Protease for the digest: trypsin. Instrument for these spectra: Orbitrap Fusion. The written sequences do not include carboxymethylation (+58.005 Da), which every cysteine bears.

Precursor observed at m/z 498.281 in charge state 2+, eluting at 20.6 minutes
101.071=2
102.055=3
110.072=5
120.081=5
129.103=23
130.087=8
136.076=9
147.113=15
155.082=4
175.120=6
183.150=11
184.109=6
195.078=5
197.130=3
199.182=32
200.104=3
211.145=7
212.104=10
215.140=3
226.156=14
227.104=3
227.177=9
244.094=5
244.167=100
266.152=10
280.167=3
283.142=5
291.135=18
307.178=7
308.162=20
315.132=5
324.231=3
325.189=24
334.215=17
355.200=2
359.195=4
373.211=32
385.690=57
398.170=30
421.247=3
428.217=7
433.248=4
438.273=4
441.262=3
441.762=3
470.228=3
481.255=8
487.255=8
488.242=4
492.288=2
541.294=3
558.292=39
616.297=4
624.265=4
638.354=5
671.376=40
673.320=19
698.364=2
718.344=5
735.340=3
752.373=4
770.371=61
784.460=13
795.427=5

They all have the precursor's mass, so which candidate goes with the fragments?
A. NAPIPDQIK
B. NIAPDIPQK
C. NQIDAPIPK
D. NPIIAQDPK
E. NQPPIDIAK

Best fit: D
b and y ions with a match: 3 for A, 2 for B, 3 for C, 11 for D and 2 for E.

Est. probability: 99%
Fragment annotation: 147.113 [y1], 244.167 [y2], 359.195 [y3], 487.255 [y4], 558.292 [y5], 671.376 [y6], 784.460 [y7], 441.262 [y8^2+], 212.104 [b2], 325.189 [b3], 438.273 [b4], 129.103 [y1-18], 130.087 [y1-17], 226.156 [y2-18], 470.228 [y4-17], 195.078 [b2-17], 307.178 [b3-18], 308.162 [b3-17], 421.247 [b4-17], 492.288 [b5-17], 184.109 [a2], 183.150 [internal PI-28], 199.182 [internal II-28], 200.104 [internal AQ], 211.145 [internal PI], 227.177 [internal II], 244.094 [internal QD], 315.132 [internal AQD], 324.231 [internal PII], 428.217 [internal IAQD], 638.354 [internal PIIAQD], 101.071 [Q immonium], 441.762 [y8^2+ isotope]